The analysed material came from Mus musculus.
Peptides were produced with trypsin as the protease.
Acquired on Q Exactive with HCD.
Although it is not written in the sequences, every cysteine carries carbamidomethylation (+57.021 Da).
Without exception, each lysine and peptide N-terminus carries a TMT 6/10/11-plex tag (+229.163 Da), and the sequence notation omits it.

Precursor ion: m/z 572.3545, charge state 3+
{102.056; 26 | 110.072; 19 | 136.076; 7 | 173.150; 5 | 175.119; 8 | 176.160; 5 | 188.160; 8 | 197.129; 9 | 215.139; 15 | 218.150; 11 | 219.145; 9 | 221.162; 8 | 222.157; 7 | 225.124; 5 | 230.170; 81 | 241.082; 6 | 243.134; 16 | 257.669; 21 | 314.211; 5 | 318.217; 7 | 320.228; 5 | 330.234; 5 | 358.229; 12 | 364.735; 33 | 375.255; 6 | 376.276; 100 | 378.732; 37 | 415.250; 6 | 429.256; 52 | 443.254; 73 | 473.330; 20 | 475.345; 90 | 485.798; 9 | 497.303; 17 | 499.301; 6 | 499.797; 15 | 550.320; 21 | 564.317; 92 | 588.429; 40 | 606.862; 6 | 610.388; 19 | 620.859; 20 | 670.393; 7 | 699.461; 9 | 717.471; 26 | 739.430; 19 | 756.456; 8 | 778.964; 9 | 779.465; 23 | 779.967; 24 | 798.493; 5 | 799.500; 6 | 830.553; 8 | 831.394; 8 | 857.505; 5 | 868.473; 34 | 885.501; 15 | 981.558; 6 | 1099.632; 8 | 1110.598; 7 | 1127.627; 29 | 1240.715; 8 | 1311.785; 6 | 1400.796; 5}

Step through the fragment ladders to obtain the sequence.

The precursor's neutral mass is 1714.042 Da, given m/z 572.3545 and charge 3+.

Series: y; read from: C-terminus; start: water plus a proton (19.018):
y1 376.276: +357.258 = K(+229.16)
y2 475.345: +99.069 = V
y3 588.429: +113.084 = L/I
y4 717.471: +129.042 = E
y5 830.553: +113.082 = L/I
Delta mass, final y ion to intact peptide (MH+): 884.50 = residues not identified by this step

b ions in order from the N-terminus, measured from a proton (1.007):
b1 358.229: +357.222 = Q with the terminal +229.16
b ion 756.456: +398.227 = residues not identified by this step
b ion 885.501: +129.045 = E
b ion 1127.627: +242.126 = maybe E + L/I; order not shown
b ion 1240.715: +113.088 = L/I
Last b ion to whole peptide (MH+, less water): 456.32 = maybe K(+229.16) + V; order not shown

Putting the steps together: Q{398.227}ELELVK. This is not a full sequence. L is written for L/I.

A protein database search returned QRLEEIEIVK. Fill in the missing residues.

RLE weighs 398.228, for the gap of 398.227.
The peptide's calculated mass is 1714.039 Da.

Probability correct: 99%
Assignments: y1+ = 376.276, y2+ = 475.345, y3+ = 588.429, y4+ = 717.471, y5+ = 830.553, b1+ = 358.229, b2++ = 257.669, b3++ = 314.211, b4+ = 756.456, b4++ = 378.732, b5+ = 885.501, b5++ = 443.254, b6++ = 499.797, b7+ = 1127.627, b7++ = 564.317, b8+ = 1240.715, b8++ = 620.859, b9++ = 670.393, y4-H2O+ = 699.461, b2-NH3+ = 497.303, b3-NH3+ = 610.388, b4-NH3+ = 739.430, b5-NH3+ = 868.473, b6-NH3+ = 981.558, b7-NH3+ = 1110.598, a1+ = 330.234, a5+ = 857.505, a7+ = 1099.632, int. LE-CO = 215.139, int. LE-H2O = 225.124, int. LE = 243.134, immonium E = 102.056, intact tag = 230.170